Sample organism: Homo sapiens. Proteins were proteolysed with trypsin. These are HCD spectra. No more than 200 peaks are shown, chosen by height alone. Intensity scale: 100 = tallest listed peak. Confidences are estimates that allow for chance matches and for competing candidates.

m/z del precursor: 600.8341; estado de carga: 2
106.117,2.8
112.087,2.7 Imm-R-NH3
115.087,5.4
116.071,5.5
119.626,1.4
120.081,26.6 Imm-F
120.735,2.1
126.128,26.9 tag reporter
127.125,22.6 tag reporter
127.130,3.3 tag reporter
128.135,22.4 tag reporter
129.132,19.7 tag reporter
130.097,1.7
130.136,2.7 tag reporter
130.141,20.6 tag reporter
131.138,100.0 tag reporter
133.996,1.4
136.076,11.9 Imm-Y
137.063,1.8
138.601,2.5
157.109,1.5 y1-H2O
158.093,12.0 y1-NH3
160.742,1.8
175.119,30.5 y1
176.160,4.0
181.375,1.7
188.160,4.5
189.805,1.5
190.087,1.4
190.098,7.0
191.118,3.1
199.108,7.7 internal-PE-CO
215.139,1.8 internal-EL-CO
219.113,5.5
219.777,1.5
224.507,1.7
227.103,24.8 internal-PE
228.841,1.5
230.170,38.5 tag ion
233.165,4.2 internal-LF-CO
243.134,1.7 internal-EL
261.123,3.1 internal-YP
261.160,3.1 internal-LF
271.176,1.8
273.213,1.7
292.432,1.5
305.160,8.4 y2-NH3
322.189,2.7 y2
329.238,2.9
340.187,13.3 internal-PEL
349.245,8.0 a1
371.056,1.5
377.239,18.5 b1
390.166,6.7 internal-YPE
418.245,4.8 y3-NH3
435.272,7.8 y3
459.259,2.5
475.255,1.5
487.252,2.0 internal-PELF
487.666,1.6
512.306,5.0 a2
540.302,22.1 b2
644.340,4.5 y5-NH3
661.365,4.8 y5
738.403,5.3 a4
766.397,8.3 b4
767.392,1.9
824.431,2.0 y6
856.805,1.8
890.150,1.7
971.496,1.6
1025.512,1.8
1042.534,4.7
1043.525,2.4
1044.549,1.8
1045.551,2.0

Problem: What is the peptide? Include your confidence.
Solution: (tmt)-FYPELFR
Confidence in the match: very likely